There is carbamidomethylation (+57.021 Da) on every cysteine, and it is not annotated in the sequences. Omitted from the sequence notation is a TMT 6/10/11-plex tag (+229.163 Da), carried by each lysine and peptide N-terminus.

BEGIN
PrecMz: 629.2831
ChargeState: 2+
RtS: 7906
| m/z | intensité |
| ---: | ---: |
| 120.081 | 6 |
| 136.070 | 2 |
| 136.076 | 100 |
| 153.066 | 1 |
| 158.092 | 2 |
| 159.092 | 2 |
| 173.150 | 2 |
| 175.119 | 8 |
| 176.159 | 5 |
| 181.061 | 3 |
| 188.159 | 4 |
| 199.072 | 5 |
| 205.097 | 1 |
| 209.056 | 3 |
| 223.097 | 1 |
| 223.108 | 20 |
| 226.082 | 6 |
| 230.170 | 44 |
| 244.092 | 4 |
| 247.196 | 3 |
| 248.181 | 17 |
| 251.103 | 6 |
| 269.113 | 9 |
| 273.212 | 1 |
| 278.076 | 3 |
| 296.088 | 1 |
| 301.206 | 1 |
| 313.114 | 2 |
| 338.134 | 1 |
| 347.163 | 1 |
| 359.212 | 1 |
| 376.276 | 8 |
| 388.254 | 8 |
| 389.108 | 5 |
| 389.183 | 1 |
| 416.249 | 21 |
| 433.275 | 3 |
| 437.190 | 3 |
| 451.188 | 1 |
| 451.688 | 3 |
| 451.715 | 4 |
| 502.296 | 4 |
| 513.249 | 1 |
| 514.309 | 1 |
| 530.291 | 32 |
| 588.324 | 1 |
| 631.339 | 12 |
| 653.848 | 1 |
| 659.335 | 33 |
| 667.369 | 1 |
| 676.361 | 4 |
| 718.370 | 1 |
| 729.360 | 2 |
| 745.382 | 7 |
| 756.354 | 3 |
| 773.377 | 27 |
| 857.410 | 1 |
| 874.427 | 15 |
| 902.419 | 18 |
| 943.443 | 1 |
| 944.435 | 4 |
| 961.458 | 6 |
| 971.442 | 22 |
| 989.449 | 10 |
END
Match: WNENESYS, very strong, 98%
Calculated mass: 1256.5512 Da; Mass error: +0.3 ppm; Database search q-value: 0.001; Protein match: Integrin alpha-6 (ITGA6, P23229); Taxon: Homo sapiens; Observed mass: 1256.552 Da; Residues the ladder does not order: Y7-S8
Fragment matches: 136.076 immonium Y; 159.092 immonium W; 226.082 int. NE-H2O; 230.170 cleaved tag; 244.092 int. NE; 251.103 y2-H2O; 269.113 y2; 338.134 y3-H2O; 388.254 a1; 416.249 b1; 502.296 a2; 530.291 b2; 631.339 a3; 659.335 b3; 745.382 a4; 756.354 b4-NH3; 773.377 b4; 874.427 a5; 902.419 b5; 961.458 a6; 971.442 b6-H2O; 989.449 b6

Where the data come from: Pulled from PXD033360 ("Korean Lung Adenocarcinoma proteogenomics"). Sample organism: Homo sapiens. Sample conditions: material: lung tissue; clinical group: never-smoker lung adenocarcinoma without EGFR or ALK alteration; extract: tryptic peptides, high-pH reversed-phase fraction, global proteome; fraction: 18. The protease here was trypsin. MS instrument: Q Exactive | fragmentation: HCD.